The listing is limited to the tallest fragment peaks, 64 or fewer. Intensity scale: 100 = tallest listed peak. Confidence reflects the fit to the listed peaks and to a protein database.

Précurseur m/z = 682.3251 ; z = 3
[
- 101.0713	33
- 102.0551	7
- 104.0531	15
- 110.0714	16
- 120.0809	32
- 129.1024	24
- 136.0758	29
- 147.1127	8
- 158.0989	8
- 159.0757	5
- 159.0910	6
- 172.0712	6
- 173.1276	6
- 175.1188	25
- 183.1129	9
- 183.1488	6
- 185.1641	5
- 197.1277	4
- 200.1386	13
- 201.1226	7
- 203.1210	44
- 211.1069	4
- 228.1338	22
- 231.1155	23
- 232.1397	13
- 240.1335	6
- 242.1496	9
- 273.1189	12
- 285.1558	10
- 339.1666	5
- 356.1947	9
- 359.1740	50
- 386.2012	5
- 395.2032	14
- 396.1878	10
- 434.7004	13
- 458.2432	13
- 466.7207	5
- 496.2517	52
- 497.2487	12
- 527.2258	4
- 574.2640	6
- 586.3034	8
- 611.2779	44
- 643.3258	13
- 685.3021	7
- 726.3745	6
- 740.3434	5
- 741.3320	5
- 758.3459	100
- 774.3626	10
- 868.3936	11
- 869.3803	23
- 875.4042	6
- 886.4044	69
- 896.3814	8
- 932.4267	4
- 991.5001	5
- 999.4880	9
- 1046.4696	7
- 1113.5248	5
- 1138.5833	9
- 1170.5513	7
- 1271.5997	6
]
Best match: MVQVQGMTGNIQFDTYGR, probability 99%
PTMs: none | Mass error: +1.4 ppm | Order not fixed by the main ion series: M1-V2
Fragment ions: 101.0713 Q immonium; 104.0531 M immonium; 120.0809 F immonium; 136.0758 Y immonium; 159.0757 internal TG; 172.0712 internal GN; 175.1188 y1; 200.1386 internal VQ-CO; 203.1210 a2; 228.1338 internal VQ; 231.1155 b2; 232.1397 y2; 242.1496 internal IQ; 273.1189 internal TGN; 285.1558 internal VQG; 356.1947 internal QVQ; 359.1740 b3; 386.2012 internal TGNI; 395.2032 y3; 434.7004 y7-H2O^2; 458.2432 b4; 496.2517 y4; 586.3034 b5; 611.2779 y5; 643.3258 b6; 758.3459 y6; 774.3626 b7; 868.3936 y7-H2O; 869.3803 y7-NH3; 875.4042 b8; 886.4044 y7; 932.4267 b9; 999.4880 y8; 1046.4696 b10; 1113.5248 y9; 1170.5513 y10; 1271.5997 y11

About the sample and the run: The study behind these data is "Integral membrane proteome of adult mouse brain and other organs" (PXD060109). Sample: Mus musculus. Experimental condition: genotype: wild type; material: forebrain; extract: integral membrane fraction (carbonate-extracted); time: adult. For digestion, trypsin was used.